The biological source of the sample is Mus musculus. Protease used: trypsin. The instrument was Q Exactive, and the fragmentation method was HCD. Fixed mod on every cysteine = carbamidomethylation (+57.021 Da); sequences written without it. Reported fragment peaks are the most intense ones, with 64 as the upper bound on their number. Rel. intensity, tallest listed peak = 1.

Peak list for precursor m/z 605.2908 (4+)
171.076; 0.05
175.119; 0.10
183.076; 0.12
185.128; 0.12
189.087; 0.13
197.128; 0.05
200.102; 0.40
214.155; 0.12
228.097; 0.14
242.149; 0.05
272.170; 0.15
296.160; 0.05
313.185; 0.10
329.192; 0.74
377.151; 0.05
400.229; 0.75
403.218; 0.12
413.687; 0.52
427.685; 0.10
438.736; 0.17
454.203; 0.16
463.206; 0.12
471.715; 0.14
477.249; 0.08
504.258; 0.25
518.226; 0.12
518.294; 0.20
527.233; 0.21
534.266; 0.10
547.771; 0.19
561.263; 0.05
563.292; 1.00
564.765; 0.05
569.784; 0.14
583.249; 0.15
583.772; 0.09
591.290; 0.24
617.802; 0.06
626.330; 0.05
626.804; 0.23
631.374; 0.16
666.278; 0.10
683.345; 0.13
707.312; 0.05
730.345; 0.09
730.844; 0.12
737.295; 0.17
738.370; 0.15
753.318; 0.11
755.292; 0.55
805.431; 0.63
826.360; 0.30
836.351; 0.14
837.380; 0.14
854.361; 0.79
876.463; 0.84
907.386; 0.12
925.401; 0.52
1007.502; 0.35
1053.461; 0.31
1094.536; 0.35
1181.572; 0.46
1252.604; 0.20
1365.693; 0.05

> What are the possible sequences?
TSAGHEDGVAQLASSMAK[GG]YAGPR (99%)

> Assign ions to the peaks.
ion	m/z
y1	175.12
y2	272.17
y3	329.19
y4	400.23
y5	563.29
y6	805.43
y6++	403.22
y7	876.46
y7++	438.74
y8	1007.50
y8++	504.26
y9	1094.54
y9++	547.77
y10	1181.57
y10++	591.29
y11	1252.60
y11++	626.80
y12	1365.69
y12++	683.35
b2	189.09
b5	454.20
b6	583.25
b8	755.29
b9	854.36
b9++	427.69
b10	925.40
b10++	463.21
b11	1053.46
b11++	527.23
b12++	583.77
y11-H2O++	617.80
y13-H2O++	738.37
b2-H2O	171.08
b9-H2O	836.35
b10-H2O	907.39
b11-H2O++	518.23
internal LA	185.13
internal AQ	200.10
internal QL-CO	214.16
internal QL	242.15
internal AQL	313.19
internal K[GG]YAG	534.27